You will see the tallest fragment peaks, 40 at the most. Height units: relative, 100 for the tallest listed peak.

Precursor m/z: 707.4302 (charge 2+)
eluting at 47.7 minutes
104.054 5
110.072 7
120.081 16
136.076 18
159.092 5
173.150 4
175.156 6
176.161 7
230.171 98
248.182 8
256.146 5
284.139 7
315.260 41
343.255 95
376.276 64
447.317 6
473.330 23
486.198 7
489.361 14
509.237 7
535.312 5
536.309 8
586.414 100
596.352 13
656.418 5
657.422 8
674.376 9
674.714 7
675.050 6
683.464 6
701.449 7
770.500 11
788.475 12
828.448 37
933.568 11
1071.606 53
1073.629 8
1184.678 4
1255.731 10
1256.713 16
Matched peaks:
159.092 → imm. W
230.171 → tag ion
256.146 → internal PW-CO
284.139 → internal PW
315.260 → a1
343.255 → b1
376.276 → y1
486.198 → internal PWSD
489.361 → y2
536.309 → y7++
586.414 → y3
788.475 → y5
828.448 → b5
1071.606 → y7
First choice: [+229.1629]-LPWSDPLK[+229.1629]
Confidence: very strong, 99%
PTMs: a TMT 6/10/11-plex tag on the N-terminus and a TMT 6/10/11-plex tag on K8
Molecular formula: C62[13C]8H110N12[15N]2O16
Monoisotopic mass: 1412.8433 Da
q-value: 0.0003

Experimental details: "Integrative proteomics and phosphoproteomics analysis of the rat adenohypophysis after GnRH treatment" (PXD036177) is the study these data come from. Material from Rattus norvegicus was analysed. Sample conditions: material: adenohypophysis; multiplexed conditions: negative control and GnRH (gonadorelin) treated. The digestion used trypsin. Spectra from Q Exactive HF, fragmentation method HCD.